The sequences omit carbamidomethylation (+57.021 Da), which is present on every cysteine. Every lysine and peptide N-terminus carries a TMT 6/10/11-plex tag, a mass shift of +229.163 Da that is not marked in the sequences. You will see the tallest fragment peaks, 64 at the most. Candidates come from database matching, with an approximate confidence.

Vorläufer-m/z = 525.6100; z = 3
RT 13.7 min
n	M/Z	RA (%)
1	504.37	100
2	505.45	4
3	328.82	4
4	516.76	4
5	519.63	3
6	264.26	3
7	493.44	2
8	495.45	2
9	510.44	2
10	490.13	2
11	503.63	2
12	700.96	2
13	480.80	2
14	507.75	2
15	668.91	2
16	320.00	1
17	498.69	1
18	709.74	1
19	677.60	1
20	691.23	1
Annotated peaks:
y5(2+) 328.82
precursor-18(3+) 519.63
y4(2+) 264.26
Putative IDs:
  EAM(ox)NVEEPVRR (prob. 90%)
Mods: oxidation on M3
Chemical formula: C62[13C]4H112N19[15N]O22S
Matched intensity: 7%
Neutral mass: 1573.808 Da
Residues the ladder does not order: E1-E6, P8-R11

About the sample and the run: The sample was taken from Homo sapiens. Conditions of this sample: run type: fraction series; material: hiPSC-derived pancreatic endocrine cells and adult pancreatic islets (mixed in TMT pool); extract: basic pH reversed-phase peptide fraction. Protease for the digest: trypsin. Spectra from Orbitrap Fusion, fragmentation method CID. Fragment masses are of low resolution, good to about 0.5 m/z.